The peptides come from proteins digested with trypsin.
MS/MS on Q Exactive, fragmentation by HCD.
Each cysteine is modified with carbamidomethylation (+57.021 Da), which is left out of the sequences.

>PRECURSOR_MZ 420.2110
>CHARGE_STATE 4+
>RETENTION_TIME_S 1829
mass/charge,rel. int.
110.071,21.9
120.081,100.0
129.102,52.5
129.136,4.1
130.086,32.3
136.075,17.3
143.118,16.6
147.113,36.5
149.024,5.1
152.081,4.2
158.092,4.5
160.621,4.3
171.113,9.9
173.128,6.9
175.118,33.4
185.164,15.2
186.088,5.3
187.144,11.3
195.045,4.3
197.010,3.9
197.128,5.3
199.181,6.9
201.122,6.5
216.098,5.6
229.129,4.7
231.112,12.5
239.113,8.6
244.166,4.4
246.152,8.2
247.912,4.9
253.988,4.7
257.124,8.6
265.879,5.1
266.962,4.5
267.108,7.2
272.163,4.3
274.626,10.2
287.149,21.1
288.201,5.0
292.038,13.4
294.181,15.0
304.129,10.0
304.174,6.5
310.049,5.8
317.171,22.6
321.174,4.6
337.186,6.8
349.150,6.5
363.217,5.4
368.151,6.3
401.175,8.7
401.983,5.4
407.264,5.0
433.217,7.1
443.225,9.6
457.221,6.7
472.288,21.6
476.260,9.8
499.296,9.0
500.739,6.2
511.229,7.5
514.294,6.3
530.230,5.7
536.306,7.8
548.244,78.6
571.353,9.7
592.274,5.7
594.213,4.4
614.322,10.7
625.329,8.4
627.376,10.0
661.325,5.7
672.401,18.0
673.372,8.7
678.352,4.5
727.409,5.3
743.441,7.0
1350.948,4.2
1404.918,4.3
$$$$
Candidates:
  FREDLNETHELFK: 99%
Modified residues: none; Calculated monoisotopic mass: 1676.8158 Da; Precursor mass error: -0.6 ppm; Explained intensity: 49%; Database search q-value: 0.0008; Stretches of unproven order: F1-R2, N6-T8
Matched peaks:
- y(1), 147.113
- y(2), 294.181
- y(3), 407.264
- y(4), 536.306
- y(5)²⁺, 337.186
- b(2), 304.174
- b(3), 433.217
- b(4), 548.244
- b(4)²⁺, 274.626
- b(5), 661.325
- y(1)-H2O, 129.102
- y(1)-NH3, 130.086
- y(7)-H2O²⁺, 443.225
- y(8)-NH3²⁺, 500.739
- b(2)-NH3, 287.149
- b(4)-H2O, 530.230
- int. TH, 239.113
- int. HE, 267.108
- int. RED, 401.175
- Imm-H, 110.071
- Imm-F, 120.081